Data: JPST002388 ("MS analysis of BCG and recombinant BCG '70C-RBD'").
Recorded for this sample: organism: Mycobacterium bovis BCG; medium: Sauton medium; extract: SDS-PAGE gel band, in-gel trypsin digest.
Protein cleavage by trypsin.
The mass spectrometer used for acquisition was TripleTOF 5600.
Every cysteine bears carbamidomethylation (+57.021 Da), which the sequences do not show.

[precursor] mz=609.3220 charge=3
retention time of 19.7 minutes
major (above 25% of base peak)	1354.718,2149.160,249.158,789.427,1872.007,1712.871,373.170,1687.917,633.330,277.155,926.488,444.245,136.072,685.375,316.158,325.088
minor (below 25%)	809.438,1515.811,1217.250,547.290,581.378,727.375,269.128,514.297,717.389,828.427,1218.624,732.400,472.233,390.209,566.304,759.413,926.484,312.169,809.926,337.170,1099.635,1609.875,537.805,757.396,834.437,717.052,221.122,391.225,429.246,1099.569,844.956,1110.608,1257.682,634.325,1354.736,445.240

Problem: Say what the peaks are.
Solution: 390.209 [y4], 732.400 [y8], 789.427 [y9 +G], 926.484 [y10 +H], 1110.608 [y12 +AL], 1257.682 [y13 +F], 1354.718 [y14 +P], 828.427 [y17^2 +SDV], 1712.871 [y18 +G], 373.170 [b4], 472.233 [b5 +V], 316.158 [y3-NH3], 547.290 [y12-NH3^2], 444.245 [a5], 429.246 [PFAL internal], 566.304 [PFALH internal]

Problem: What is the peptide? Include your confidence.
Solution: LGSDVPFALHGGTALGTGR
Chance of being right: 99%

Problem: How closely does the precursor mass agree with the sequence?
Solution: The expected m/z is 609.3234, making the error -2.2 ppm.

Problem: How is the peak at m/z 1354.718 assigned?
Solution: m/z 1354.718 is labelled y14, which refers to the last 14 residues (PFALHGGTALGTGR), charge 1+.

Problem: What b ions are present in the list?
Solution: b4 and b5.